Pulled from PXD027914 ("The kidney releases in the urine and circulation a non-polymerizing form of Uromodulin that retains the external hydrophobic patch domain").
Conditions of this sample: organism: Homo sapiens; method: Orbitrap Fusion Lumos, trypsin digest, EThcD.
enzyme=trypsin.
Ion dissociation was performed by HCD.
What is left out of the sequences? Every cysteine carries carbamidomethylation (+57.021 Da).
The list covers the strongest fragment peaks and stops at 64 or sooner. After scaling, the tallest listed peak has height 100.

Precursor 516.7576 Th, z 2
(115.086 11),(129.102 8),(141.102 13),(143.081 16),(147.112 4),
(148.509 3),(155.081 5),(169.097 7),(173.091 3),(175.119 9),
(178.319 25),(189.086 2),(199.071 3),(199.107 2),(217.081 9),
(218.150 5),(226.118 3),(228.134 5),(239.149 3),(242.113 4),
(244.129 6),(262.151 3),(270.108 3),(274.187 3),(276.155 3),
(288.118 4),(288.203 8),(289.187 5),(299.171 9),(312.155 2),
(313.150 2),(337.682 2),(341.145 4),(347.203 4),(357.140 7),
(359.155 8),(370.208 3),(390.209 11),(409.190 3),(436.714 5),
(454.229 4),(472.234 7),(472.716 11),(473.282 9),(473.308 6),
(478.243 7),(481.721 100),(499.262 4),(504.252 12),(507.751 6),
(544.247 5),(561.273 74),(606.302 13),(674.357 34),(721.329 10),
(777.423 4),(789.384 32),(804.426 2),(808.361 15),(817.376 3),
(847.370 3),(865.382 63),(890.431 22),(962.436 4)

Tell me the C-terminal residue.
R (arginine).

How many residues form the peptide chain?
Its length is 11 residues.

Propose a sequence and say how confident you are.
1. AATDLGNGASR: 99%

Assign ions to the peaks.
115.086 is a2; 143.081 is b2; 155.081 is int AT-H2O; 173.091 is int AT; 175.119 is y1; 189.086 is int TD-CO; 199.071 is int TD-H2O; 217.081 is int TD; 226.118 is b3-H2O; 244.129 is b3; 262.151 is y2; 270.108 is int ATD-H2O; 288.118 is int ATD; 337.682 is y7(2+); 341.145 is b4-H2O; 359.155 is b4; 390.209 is y4; 436.714 is y9-H2O(2+); 454.229 is b5-H2O; 504.252 is y5; 507.751 is precursor-H2O(2+); 544.247 is y6-NH3; 561.273 is y6; 674.357 is y7; 789.384 is y8; 890.431 is y9
Apparently also in the isolation window: APGSDQMTAR [z=2] - 169.097 is b2; 313.150 is b4; 347.203 is y3; 478.243 is y4; 606.302 is y5; 721.329 is y6; 808.361 is y7; 865.382 is y8; 962.436 is y9